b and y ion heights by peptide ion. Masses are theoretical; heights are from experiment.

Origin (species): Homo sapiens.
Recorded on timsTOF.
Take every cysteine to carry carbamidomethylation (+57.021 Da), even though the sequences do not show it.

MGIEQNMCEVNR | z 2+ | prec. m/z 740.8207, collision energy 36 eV
```
moz:289.16, i:41, annotation:y2
moz:302.15, i:100, annotation:b3
moz:388.23, i:63, annotation:y3
moz:431.20, i:76, annotation:b4
moz:517.27, i:54, annotation:y4
moz:559.25, i:33, annotation:b5
moz:673.30, i:39, annotation:b6
moz:677.30, i:91, annotation:y5
moz:804.34, i:34, annotation:b7
moz:808.34, i:37, annotation:y6
moz:922.39, i:56, annotation:y7
moz:964.37, i:37, annotation:b8
moz:1050.45, i:34, annotation:y8
moz:1179.49, i:29, annotation:y9
moz:1306.52, i:41, annotation:b11
moz:1349.59, i:90, annotation:y11
```

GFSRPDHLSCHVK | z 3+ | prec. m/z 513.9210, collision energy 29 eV
```
moz:292.13, i:46, annotation:b3
moz:383.24, i:26, annotation:y3
moz:399.19, i:42, annotation:b7^2
moz:448.23, i:26, annotation:b4
moz:455.73, i:57, annotation:b8^2
moz:498.24, i:59, annotation:y8^2
moz:499.25, i:67, annotation:b9^2
moz:543.27, i:18, annotation:y4
moz:579.26, i:38, annotation:b10^2
moz:630.30, i:50, annotation:y5
moz:647.79, i:100, annotation:b11^2
moz:660.31, i:27, annotation:b6
moz:668.33, i:89, annotation:y11^2
moz:743.39, i:26, annotation:y6
moz:797.37, i:87, annotation:b7
moz:910.45, i:18, annotation:b8
moz:997.48, i:13, annotation:b9
moz:1157.52, i:14, annotation:b10
```

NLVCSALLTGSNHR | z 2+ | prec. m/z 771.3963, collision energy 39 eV
```
moz:487.23, i:53, annotation:b4
moz:513.25, i:78, annotation:y4
moz:570.27, i:100, annotation:y5
moz:671.32, i:48, annotation:y6
moz:758.39, i:45, annotation:b7
moz:871.47, i:61, annotation:b8
moz:897.49, i:35, annotation:y8
moz:1215.59, i:50, annotation:y11
moz:1314.66, i:49, annotation:y12
```

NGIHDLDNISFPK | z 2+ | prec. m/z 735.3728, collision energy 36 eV
```
moz:244.17, i:100, annotation:y2
moz:391.23, i:65, annotation:y3
moz:422.21, i:95, annotation:b4
moz:478.27, i:47, annotation:y4
moz:537.24, i:32, annotation:b5
moz:705.39, i:64, annotation:y6
moz:765.35, i:78, annotation:b7
moz:820.42, i:45, annotation:y7
moz:879.40, i:77, annotation:b8
moz:933.50, i:49, annotation:y8
moz:1048.53, i:58, annotation:y9
moz:1079.51, i:100, annotation:b10
moz:1185.59, i:66, annotation:y10
moz:1226.58, i:35, annotation:b11
```

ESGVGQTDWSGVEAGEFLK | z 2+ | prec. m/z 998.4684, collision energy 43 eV
```
moz:274.10, i:46, annotation:b3
moz:373.17, i:52, annotation:b4
moz:407.27, i:24, annotation:y3
moz:430.19, i:39, annotation:b5
moz:536.31, i:58, annotation:y4
moz:558.25, i:100, annotation:b6
moz:593.33, i:34, annotation:y5
moz:659.30, i:31, annotation:b7
moz:664.37, i:57, annotation:y6
moz:774.33, i:22, annotation:b8
moz:793.41, i:40, annotation:y7
moz:892.48, i:52, annotation:y8
moz:949.50, i:39, annotation:y9
moz:960.41, i:33, annotation:b9
moz:1036.53, i:36, annotation:y10
moz:1203.53, i:28, annotation:b12
moz:1222.61, i:47, annotation:y11
moz:1337.64, i:31, annotation:y12
moz:1438.68, i:33, annotation:y13
moz:1566.74, i:26, annotation:y14
moz:1589.67, i:21, annotation:b16
moz:1623.76, i:52, annotation:y15
```

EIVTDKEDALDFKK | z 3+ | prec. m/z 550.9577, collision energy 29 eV
```
moz:243.13, i:26, annotation:b2
moz:422.28, i:24, annotation:y3
moz:537.30, i:18, annotation:y4
moz:604.81, i:40, annotation:y10^2
moz:650.39, i:27, annotation:y5
moz:655.34, i:100, annotation:y11^2
moz:704.87, i:32, annotation:y12^2
moz:721.42, i:26, annotation:y6
moz:752.88, i:24, annotation:b13^2
moz:761.41, i:19, annotation:y13^2
moz:836.45, i:19, annotation:y7
moz:930.44, i:16, annotation:b8
moz:965.49, i:31, annotation:y8
moz:1208.62, i:21, annotation:y10
```